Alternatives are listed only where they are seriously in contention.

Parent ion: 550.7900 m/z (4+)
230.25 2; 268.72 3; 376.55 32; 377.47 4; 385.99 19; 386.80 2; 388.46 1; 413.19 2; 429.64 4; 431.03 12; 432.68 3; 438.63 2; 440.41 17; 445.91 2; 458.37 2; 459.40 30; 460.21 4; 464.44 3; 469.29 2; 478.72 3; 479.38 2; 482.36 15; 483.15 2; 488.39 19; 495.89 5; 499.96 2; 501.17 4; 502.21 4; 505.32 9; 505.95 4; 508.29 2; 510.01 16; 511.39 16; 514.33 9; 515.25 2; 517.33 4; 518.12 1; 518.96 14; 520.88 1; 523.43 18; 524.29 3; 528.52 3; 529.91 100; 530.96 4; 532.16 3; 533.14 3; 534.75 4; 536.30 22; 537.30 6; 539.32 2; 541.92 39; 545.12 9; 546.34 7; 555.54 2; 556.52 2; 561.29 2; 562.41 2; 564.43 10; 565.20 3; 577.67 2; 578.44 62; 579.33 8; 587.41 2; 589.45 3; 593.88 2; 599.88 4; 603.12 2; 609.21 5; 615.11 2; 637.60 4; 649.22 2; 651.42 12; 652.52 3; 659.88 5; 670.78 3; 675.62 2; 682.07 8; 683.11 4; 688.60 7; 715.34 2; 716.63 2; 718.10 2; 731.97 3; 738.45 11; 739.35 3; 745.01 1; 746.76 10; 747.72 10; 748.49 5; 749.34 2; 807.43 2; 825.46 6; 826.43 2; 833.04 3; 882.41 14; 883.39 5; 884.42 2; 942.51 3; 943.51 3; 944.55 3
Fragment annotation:
376.55,y1
536.30,y2
651.42,y3
738.45,y4
825.46,y5
882.41,y6
523.43,y7 2+
510.01,b5 2+
578.44,b6 2+
440.41,b7 3+
459.40,b8 3+
488.39,b9 3+
514.33,y7-H2O 2+
377.47,y1 isotope
537.30,y2 isotope
652.52,y3 isotope
739.35,y4 isotope
826.43,y5 isotope
883.39,y6 isotope
Ranking:
1) [+229.1629]-K[+229.1629]AISC[+57.0215]HYGSSDC[+57.0215]K[+229.1629], 99%
Modified residues: a TMT 6/10/11-plex tag on the N-terminus, a TMT 6/10/11-plex tag on K1, carbamidomethylation on C5, carbamidomethylation on C12 and a TMT 6/10/11-plex tag on K13 | Precursor error: -3.4 ppm | Bond coverage: 8 of 12 | From protein: Phytanoyl-CoA dioxygenase, peroxisomal (Phyh, P57093) | Species: Rattus norvegicus

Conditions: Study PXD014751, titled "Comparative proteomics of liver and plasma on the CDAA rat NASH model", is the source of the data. Sample source (organism): Rattus norvegicus. Experimental condition: strain: Han Wistar (RjHan:WI); time: 12 weeks on diet; diet: CDAA and CSAA animals mixed in one TMT plex. Cleavage enzyme: trypsin. Setup: Orbitrap Fusion Lumos, CID. Fragments were measured at unit resolution, so match them within 0.5 m/z.